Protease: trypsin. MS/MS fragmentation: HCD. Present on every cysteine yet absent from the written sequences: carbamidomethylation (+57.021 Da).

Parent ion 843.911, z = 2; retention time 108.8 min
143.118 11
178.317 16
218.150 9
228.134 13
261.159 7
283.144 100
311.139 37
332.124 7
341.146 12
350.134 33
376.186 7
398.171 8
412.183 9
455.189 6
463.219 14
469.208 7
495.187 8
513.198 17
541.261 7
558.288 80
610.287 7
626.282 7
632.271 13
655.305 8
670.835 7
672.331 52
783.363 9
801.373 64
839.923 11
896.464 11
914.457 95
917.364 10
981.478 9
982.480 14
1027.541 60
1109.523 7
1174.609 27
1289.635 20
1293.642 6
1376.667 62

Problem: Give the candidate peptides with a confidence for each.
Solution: YFSDFLLENPNEAK
Reliability: 0.90

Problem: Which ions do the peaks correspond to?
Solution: y2 at 218.15; int. FL at 261.16; a2 at 283.14; b2 at 311.14; int. FSD-H2O at 332.12; int. ENP at 341.15; int. FSD at 350.13; int. DFL at 376.19; b3 at 398.17; int. PNEA at 412.18; int. ENPN at 455.19; int. SDFL at 463.22; b4-H2O at 495.19; b4 at 513.20; y5-NH3 at 541.26; y5 at 558.29; y6-NH3 at 655.31; y6 at 672.33; y7-H2O at 783.36; y7 at 801.37; y8 at 914.46; y9 at 1027.54; y10 at 1174.61; y11 at 1289.64; y12 at 1376.67

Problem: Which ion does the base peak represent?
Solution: The peak at m/z 283.144 belongs to a2, i.e. the first 2 residues (YF), charge 1+, minus CO.

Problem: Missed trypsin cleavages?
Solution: No missed sites.

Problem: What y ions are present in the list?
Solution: y2, y5, y6, y7, y8, y9, y10, y11 and y12.